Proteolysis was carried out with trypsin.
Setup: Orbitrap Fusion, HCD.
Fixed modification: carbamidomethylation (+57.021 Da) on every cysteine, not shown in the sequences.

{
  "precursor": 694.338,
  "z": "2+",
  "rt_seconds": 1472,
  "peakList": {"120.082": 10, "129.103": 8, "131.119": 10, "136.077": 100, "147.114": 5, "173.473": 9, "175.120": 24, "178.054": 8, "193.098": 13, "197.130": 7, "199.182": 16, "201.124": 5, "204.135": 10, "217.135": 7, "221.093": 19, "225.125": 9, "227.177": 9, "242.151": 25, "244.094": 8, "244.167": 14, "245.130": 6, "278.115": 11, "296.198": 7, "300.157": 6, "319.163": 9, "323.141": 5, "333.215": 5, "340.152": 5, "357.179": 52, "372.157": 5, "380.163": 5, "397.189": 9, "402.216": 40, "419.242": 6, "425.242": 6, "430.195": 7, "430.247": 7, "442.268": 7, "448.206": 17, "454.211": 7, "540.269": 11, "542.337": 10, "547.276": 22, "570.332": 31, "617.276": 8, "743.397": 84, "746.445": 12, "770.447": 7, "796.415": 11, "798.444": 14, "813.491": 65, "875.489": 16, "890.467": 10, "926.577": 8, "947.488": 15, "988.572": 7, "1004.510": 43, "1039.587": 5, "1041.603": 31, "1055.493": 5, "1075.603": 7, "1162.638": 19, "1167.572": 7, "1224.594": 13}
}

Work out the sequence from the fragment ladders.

The precursor at m/z 694.338, charge 2+, has a neutral mass of 1386.661 Da.

From the C-terminus, the y series, with water plus one proton (19.018) as its origin:
y1 147.114: +128.096 = K
y2 204.135: +57.021 = G
y3 319.163: +115.028 = D
y4 448.206: +129.043 = E
y5 547.276: +99.070 = V
y7 743.397: +196.121 = possibly P + V (order not shown)
y8 890.467: +147.070 = F
y9 947.488: +57.021 = G
y10 1004.510: +57.022 = G
y11 1167.572: +163.062 = Y
y12 1224.594: +57.022 = G
How far from the last y ion to MH+? 163.07 = Y

These singly charged ions give only part of the sequence: YGYGGF[196.121]VEDGK.

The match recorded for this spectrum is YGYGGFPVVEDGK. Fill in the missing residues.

- PV: calculated 196.121, observed 196.121
Calculated mass 1386.646 Da; observed 1386.661 Da.

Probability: 90%
Peak assignments: 147.114 [y(1)+ +K], 204.135 [y(2)+ +G], 319.163 [y(3)+ +D], 448.206 [y(4)+ +E], 547.276 [y(5)+ +V], 743.397 [y(7)+ +PV], 890.467 [y(8)+ +F], 947.488 [y(9)+ +G], 1004.510 [y(10)+ +G], 1167.572 [y(11)+ +Y], 1224.594 [y(12)+ +G], 221.093 [b(2)+ +YG], 129.103 [y(1)-H2O+], 430.195 [y(4)-H2O+], 193.098 [a(2)+], 278.115 [internal GYG], 296.198 [internal PVV], 425.242 [internal PVVE], 540.269 [internal PVVED], 120.082 [immonium F], 136.077 [immonium Y]